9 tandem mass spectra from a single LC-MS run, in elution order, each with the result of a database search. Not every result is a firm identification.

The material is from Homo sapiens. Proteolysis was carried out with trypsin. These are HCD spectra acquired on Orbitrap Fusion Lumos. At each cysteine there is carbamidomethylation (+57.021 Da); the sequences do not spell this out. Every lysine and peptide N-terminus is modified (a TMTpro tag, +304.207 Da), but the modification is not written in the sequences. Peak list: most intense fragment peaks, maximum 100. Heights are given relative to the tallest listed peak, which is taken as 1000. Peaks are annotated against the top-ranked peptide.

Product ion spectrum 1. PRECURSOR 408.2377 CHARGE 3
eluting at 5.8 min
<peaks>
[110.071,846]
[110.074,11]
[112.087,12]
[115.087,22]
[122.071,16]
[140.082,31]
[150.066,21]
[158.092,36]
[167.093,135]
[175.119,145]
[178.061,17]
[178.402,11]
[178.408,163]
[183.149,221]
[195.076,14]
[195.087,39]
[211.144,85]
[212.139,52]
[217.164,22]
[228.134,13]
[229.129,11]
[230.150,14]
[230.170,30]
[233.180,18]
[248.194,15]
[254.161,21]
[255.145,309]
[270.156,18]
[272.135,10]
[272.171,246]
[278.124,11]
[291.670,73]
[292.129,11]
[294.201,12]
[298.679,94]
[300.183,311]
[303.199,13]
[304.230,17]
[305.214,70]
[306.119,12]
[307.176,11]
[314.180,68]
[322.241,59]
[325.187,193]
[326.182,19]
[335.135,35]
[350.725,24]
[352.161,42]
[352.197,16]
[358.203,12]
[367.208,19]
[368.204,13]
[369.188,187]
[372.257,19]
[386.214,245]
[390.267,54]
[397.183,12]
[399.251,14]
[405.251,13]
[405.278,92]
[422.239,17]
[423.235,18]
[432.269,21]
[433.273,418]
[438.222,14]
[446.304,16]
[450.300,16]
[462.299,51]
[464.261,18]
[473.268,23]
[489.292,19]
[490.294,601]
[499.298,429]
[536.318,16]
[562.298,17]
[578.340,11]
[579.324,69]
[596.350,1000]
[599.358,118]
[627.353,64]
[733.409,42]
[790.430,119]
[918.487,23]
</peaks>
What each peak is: 175.12 y1 +R, 272.17 y2 +P, 386.21 y3 +N, 499.30 y4 +L, 596.35 y5 +P, 298.68 y5++, 733.41 y6 +H, 367.21 y6++, 790.43 y7 +G, 433.27 b1 +Q, 490.29 b2 +G, 627.35 b3 +H, 314.18 b3++, 158.09 y1-NH3, 254.16 y2-H2O, 255.15 y2-NH3, 368.20 y3-H2O, 369.19 y3-NH3, 579.32 y5-NH3, 473.27 b2-NH3, 405.28 a1, 462.30 a2, 599.36 a3, 167.09 internal-GH-CO, 183.15 internal-PL-CO, 195.09 internal-GH, 211.14 internal-PL, 228.13 internal-LN, 325.19 internal-PLN, 422.24 internal-PLNP, 110.07 imm H, 112.09 imm R-NH3, 305.21 tag ion
Peptide matches:
- QGHPLNPR (99%)
Formula: C47[13C]7H88N16[15N]2O14
Precursor error: +0.8 ppm
Bonds covered: 7 of 7
Protein match: Tonsoku-like protein (TONSL, Q96HA7)

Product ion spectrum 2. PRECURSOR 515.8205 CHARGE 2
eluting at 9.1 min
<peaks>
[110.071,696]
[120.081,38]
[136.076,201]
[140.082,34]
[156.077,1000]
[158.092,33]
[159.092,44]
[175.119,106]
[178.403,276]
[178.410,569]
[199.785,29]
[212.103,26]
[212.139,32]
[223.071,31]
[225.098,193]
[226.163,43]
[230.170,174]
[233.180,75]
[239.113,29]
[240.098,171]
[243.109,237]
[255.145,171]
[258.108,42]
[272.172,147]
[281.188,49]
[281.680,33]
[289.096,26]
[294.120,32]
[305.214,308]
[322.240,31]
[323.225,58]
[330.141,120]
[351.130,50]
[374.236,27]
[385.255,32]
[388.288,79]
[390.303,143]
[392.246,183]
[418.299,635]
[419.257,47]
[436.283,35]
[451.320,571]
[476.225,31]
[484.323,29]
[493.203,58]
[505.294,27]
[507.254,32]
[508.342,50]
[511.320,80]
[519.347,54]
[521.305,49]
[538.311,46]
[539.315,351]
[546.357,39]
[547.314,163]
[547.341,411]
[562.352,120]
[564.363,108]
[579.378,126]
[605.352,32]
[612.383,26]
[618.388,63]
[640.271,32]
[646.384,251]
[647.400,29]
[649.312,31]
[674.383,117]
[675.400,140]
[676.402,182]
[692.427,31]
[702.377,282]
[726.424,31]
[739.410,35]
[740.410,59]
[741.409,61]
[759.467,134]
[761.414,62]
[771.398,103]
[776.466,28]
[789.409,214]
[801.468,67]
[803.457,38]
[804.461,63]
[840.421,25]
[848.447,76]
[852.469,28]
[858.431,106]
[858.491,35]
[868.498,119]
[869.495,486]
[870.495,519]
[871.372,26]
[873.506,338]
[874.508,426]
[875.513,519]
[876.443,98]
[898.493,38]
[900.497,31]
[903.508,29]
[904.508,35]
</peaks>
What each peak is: 175.12 y1 +R, 272.17 y2 +P, 385.26 y3 +L, 612.38 y6 +GVA, 419.26 b1 +N, 646.38 b4 +GVA, 759.47 b5 +L, 158.09 y1-NH3, 255.15 y2-NH3, 618.39 a4, 305.21 tag ion
Peptide matches:
- NGVALPR (65%)
- NGAVLPR (20%)
- something else (15%)
These differ by one swap of neighbours.

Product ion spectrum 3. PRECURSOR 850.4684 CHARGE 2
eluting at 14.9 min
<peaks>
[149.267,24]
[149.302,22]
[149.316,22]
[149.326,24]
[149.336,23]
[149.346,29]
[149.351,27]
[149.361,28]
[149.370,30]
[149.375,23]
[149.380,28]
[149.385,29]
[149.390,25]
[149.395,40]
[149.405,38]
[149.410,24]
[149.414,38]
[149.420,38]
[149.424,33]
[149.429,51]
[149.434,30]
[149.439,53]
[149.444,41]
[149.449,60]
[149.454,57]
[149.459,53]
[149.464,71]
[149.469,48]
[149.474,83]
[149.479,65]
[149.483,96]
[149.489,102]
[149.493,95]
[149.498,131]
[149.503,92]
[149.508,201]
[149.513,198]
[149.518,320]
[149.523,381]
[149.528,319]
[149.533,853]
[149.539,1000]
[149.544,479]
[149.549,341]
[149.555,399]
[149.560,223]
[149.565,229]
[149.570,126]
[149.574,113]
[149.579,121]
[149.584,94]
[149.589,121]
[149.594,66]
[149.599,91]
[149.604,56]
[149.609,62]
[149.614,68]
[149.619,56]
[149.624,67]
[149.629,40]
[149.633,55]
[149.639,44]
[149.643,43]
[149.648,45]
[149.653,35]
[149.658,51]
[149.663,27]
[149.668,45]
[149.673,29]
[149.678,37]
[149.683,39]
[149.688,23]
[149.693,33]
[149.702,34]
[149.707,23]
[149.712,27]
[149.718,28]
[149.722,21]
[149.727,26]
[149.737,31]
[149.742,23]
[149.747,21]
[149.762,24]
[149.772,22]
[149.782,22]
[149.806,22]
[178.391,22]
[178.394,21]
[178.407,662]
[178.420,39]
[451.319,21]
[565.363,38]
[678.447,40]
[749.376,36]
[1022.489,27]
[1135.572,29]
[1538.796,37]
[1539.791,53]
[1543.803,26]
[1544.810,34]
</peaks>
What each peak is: 451.32 y1 +K, 565.36 y2 +N, 678.45 y3 +I, 749.38 b4, 1022.49 b6 +CI, 1135.57 b7 +I
Peptide matches:
- SNQDCIINK (90%)
Formula: C59[13C]14H124N16[15N]4O23S
Precursor error: +0.1 ppm
Bonds covered: 4 of 8
Protein match: Nuclear receptor subfamily 2 group C member 2 (NR2C2, P49116)

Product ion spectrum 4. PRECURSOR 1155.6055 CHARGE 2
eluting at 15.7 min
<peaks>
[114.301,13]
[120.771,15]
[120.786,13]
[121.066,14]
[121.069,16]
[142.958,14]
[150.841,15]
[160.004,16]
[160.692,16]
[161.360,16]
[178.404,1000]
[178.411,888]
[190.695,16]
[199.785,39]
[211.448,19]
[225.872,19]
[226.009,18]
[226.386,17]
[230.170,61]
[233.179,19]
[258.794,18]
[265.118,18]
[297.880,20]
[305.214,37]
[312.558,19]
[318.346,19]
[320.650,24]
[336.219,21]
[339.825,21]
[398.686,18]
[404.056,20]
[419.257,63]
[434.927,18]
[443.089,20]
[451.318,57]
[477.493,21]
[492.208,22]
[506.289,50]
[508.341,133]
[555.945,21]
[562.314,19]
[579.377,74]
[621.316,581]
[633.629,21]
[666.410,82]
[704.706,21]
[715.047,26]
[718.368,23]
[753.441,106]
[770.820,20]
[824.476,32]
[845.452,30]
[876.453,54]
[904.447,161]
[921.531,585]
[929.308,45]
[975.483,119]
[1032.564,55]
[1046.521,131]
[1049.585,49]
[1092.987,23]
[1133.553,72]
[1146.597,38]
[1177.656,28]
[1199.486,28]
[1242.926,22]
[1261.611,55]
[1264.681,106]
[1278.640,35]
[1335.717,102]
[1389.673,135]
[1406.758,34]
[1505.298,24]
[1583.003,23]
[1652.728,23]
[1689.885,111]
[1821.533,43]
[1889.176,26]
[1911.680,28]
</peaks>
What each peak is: 451.32 y1 +K, 508.34 y2 +G, 579.38 y3 +A, 666.41 y4 +S, 753.44 y5 +S, 824.48 y6 +A, 921.53 y7 +P, 1049.59 y8 +Q, 1177.66 y9 +Q, 1264.68 y10 +S, 1335.72 y11 +A, 1406.76 y12 +A, 1689.89 y14 +PW, 845.45 y14++, 419.26 b1 +N, 506.29 b2 +S, 621.32 b3 +D, 718.37 b4 +P, 904.45 b5 +W, 975.48 b6 +A, 1046.52 b7 +A, 1133.55 b8 +S, 1261.61 b9 +Q, 1389.67 b10 +Q, 1032.56 y8-NH3, 876.45 a5, 1146.60 prec-H2O++, 305.21 tag ion
Peptide matches:
- NSDPWAASQQPASSAGK (99%)
Formula: C87[13C]14H158N24[15N]4O33
Precursor error: +2.9 ppm
Bonds covered: 16 of 16
Protein match: Epsin-2 (EPN2, O95208)

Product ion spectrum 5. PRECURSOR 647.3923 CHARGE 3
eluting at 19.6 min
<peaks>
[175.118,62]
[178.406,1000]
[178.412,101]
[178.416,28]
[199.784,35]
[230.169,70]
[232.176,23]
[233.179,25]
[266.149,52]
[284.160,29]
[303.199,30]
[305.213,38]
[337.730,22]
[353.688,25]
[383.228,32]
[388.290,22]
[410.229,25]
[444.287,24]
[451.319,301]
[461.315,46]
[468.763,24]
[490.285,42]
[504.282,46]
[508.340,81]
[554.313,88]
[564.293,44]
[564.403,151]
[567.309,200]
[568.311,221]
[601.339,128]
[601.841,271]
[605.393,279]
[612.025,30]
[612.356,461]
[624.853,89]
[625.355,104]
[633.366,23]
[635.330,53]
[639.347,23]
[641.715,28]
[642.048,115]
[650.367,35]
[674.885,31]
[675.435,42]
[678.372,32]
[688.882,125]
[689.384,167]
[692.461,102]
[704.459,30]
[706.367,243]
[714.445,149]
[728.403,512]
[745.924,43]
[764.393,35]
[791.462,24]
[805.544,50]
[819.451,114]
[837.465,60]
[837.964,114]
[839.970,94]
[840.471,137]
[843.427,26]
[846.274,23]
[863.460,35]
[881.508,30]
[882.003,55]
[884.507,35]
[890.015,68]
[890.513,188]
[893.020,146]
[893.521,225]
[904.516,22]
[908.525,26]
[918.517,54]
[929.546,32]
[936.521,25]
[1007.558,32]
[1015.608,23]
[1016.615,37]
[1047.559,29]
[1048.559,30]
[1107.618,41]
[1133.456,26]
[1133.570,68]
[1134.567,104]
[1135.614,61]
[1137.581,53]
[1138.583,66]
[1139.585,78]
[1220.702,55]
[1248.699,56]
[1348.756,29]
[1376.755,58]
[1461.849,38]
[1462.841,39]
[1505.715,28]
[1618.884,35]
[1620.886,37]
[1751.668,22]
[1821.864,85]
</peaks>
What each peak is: 451.32 y1 +K, 564.40 y2 +I, 692.46 y3 +Q, 805.54 y4 +I, 461.32 b1 +R, 936.52 b5, 468.76 b5++, 1007.56 b6 +A, 504.28 b6++, 1135.61 b7 +Q, 568.31 b7++, 1248.70 b8 +I, 624.85 b8++, 1376.76 b9 +Q, 688.88 b9++, 675.44 y3-NH3, 918.52 b5-H2O, 908.53 a5, 1107.62 a7, 1220.70 a8, 1348.76 a9, 641.72 prec-NH3+++, 305.21 tag ion, 625.36 b8++ M+1, 689.38 b9++ M+1
Peptide matches:
- RPYTNAQIQIK (99%)
Formula: C75[13C]14H148N20[15N]4O23
Precursor error: +2.6 ppm
Bonds covered: 7 of 10
Protein match: Cell division cycle 7-related protein kinase (CDC7, O00311)

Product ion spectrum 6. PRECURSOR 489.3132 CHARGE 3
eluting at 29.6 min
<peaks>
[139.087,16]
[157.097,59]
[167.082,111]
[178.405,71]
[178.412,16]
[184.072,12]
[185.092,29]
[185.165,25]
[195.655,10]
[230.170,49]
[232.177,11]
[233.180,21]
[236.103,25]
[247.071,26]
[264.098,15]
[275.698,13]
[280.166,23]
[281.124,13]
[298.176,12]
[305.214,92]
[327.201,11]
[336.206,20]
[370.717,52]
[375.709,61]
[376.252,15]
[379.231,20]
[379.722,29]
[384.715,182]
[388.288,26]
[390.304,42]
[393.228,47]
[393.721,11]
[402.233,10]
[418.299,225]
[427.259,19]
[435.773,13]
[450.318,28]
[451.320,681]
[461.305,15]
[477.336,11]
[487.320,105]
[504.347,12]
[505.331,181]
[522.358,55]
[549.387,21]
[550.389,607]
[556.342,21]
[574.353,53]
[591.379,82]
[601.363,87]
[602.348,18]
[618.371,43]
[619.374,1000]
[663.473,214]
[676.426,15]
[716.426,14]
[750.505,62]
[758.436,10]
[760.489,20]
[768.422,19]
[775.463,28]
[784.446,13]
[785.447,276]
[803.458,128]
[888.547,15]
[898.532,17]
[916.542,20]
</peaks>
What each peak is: 451.32 y1 +K, 550.39 y2 +V, 275.70 y2++, 663.47 y3 +L, 750.51 y4 +S, 418.30 b1 +L, 505.33 b2 +S, 619.37 b3 +N, 716.43 b4 +P, 803.46 b5 +S, 916.54 b6 +L, 487.32 b2-H2O, 601.36 b3-H2O, 602.35 b3-NH3, 785.45 b5-H2O, 898.53 b6-H2O, 390.30 a1, 477.34 a2, 591.38 a3, 775.46 a5, 888.55 a6, 157.10 internal-PS-CO, 167.08 internal-PS-H2O, 185.09 internal-PS, 280.17 internal-PSL-H2O, 298.18 internal-PSL, 305.21 tag ion
Peptide matches:
- LSNPSLVK (99%)
Formula: C54[13C]14H118N12[15N]4O18
Precursor error: +1.1 ppm
Bonds covered: 7 of 7
Protein match: Bromodomain adjacent to zinc finger domain protein 1A (BAZ1A, Q9NRL2)

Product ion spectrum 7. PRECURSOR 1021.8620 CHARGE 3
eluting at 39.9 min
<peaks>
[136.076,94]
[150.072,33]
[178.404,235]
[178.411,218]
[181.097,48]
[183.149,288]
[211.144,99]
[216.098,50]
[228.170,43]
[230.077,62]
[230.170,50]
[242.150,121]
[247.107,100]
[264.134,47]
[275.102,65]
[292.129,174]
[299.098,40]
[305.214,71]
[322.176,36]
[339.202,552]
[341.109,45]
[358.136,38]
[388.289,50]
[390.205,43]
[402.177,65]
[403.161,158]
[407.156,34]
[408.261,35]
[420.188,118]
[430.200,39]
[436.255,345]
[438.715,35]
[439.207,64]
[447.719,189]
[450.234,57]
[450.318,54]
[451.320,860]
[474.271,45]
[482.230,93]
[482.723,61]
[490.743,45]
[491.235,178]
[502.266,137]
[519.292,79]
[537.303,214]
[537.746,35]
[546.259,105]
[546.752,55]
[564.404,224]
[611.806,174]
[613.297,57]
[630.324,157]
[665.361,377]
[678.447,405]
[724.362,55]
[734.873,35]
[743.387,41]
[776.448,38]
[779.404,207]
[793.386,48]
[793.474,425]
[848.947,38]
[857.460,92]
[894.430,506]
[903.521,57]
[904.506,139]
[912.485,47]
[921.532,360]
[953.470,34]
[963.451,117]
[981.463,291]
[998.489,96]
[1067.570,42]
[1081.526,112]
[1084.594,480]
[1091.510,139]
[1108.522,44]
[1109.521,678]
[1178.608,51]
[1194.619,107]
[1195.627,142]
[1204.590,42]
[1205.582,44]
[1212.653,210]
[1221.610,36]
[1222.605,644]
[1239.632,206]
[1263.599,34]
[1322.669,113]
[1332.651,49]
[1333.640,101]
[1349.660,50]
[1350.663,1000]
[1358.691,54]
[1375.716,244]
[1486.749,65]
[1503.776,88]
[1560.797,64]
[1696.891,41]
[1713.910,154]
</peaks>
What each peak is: 451.32 y1 +K, 564.40 y2 +I, 678.45 y3 +N, 793.47 y4 +D, 921.53 y5 +Q, 1084.59 y6 +Y, 1212.65 y7 +Q, 1375.72 y8 +Y, 1503.78 y9 +Q, 1713.91 y11 +PI, 857.46 y11++, 436.26 b1 +M, 537.30 b2 +T, 665.36 b3 +Q, 779.40 b4 +N, 894.43 b5 +D, 981.46 b6 +S, 1109.52 b7 +Q, 1222.61 b8 +L, 1350.66 b9 +Q, 1560.80 b11 +PI, 776.45 y4-NH3, 903.52 y5-H2O, 904.51 y5-NH3, 1067.57 y6-NH3, 1195.63 y7-NH3, 1358.69 y8-NH3, 1486.75 y9-NH3, 743.39 y9-H2O++, 1696.89 y11-NH3, 848.95 y11-NH3++, 912.49 y12-H2O++, 519.29 b2-H2O, 963.45 b6-H2O, 1091.51 b7-H2O, 1204.59 b8-H2O, 1205.58 b8-NH3, 1332.65 b9-H2O, 1333.64 b9-NH3, 408.26 a1, 953.47 a6, 1081.53 a7, 1322.67 a9, 183.15 internal-PI-CO, 211.14 internal-PI, 216.10 internal-SQ, 230.08 internal-ND, 242.15 internal-QL, 264.13 internal-QY-CO, 292.13 internal-QY, 339.20 internal-LQP, 358.14 internal-QND, 407.16 internal-YQD, 420.19 internal-QYQ, 502.27 internal-PIQY, 630.32 internal-PIQYQ, 793.39 internal-PIQYQY, 136.08 imm Y, 305.21 tag ion
Peptide matches:
- MTQNDSQLQPIQYQYQDNIK (99%)
Formula: C121[13C]14H213N31[15N]4O43S
Precursor error: +0.4 ppm
Bonds covered: 18 of 19
Protein match: Chromosome-associated kinesin KIF4A (KIF4A, O95239)

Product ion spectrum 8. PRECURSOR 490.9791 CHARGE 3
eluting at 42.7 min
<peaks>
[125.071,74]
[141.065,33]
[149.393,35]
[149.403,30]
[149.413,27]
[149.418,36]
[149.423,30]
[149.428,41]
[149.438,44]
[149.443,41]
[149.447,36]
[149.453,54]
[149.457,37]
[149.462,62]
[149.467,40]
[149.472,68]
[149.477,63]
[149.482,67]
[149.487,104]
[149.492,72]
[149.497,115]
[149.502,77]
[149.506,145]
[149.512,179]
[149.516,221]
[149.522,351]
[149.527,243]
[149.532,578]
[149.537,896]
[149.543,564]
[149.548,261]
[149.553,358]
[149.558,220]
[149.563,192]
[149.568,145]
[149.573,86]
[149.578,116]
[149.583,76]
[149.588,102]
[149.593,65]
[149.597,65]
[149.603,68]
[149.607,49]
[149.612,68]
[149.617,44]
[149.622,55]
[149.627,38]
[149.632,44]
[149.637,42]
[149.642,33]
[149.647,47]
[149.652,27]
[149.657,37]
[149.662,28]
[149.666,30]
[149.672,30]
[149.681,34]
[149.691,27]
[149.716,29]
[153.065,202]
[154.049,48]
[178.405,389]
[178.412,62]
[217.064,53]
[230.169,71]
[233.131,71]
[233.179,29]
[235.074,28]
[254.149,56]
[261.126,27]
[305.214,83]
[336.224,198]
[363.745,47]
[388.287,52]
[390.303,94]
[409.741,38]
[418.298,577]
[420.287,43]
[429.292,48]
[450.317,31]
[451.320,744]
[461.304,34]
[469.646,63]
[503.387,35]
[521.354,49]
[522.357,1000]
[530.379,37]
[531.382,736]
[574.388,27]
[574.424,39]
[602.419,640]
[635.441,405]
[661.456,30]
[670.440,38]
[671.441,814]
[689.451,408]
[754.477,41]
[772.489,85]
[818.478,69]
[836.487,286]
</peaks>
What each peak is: 451.32 y1 +K, 522.36 y2 +A, 635.44 y3 +L, 418.30 b1 +L, 531.38 b2 +L, 602.42 b3 +A, 689.45 b4 +S, 836.49 b5 +M(+15.99), 671.44 b4-H2O, 772.49 b5-CH4SO, 818.48 b5-H2O, 390.30 a1, 503.39 a2, 574.42 a3, 661.46 a4, 469.65 prec-CH4SO+++, 217.06 internal-SM(+15.99)-H2O, 233.13 internal-M(+15.99)L-CO, 235.07 internal-SM(+15.99), 261.13 internal-M(+15.99)L, 305.21 tag ion
Peptide matches:
- LLASM(+15.99)LAK (99%)
Formula: C54[13C]14H121N11[15N]4O17S
Precursor error: +1.2 ppm
Bonds covered: 7 of 7
Protein match: Phosphoribosyl pyrophosphate synthase-associated protein 1 (PRPSAP1, Q14558)

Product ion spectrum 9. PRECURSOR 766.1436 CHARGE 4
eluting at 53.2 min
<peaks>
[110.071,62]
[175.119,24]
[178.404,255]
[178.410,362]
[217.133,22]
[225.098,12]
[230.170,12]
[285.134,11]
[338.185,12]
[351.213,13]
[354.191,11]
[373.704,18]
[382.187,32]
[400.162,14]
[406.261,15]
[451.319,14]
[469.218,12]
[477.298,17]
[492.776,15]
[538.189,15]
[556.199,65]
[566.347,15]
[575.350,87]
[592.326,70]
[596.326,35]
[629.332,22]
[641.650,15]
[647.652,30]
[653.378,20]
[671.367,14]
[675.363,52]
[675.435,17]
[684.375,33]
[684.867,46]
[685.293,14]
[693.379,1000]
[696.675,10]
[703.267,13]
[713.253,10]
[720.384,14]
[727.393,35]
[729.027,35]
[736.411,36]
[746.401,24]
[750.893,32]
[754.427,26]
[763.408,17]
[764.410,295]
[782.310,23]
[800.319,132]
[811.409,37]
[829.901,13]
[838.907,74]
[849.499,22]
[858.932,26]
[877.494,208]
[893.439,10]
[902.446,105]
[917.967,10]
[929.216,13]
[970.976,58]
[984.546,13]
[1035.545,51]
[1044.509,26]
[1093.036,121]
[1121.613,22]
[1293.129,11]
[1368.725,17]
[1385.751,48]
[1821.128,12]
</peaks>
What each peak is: 175.12 y1 +R, 575.35 y5, 1035.55 y9, 596.33 y10++ +R, 1385.75 y12 +PP, 750.89 y13++ +D, 858.93 y15++ +TD, 902.45 y16++ +S, 970.98 y17++ +H, 647.65 y17+++, 1044.51 y18++ +F, 696.68 y18+++, 1093.04 y19++ +P, 729.03 y19+++, 1293.13 y23++, 406.26 b1 +T, 477.30 b2 +A, 592.33 b3 +D, 693.38 b4 +T, 764.41 b5 +A, 877.49 b6 +I, 1121.61 b8 +PF, 838.91 b13++, 1368.73 y12-NH3, 684.38 y12-H2O++, 684.87 y12-NH3++, 893.44 y16-H2O++, 675.36 b4-H2O, 746.40 b5-H2O, 829.90 b13-H2O++, 736.41 a5, 849.50 a6, 225.10 internal-HS, 285.13 internal-FH, 351.21 internal-PPR, 382.19 internal-PFH, 469.22 internal-PFHS, 685.29 internal-PFHSTD, 110.07 imm H
Peptide matches:
- TADTAIPFHSTDDPPRPTFDSLLSR (99%)
Formula: C129[13C]7H210N34[15N]2O44
Precursor error: -0.8 ppm
Bonds covered: 16 of 24
Protein match: Transcriptional adapter 2-alpha (TADA2A, O75478)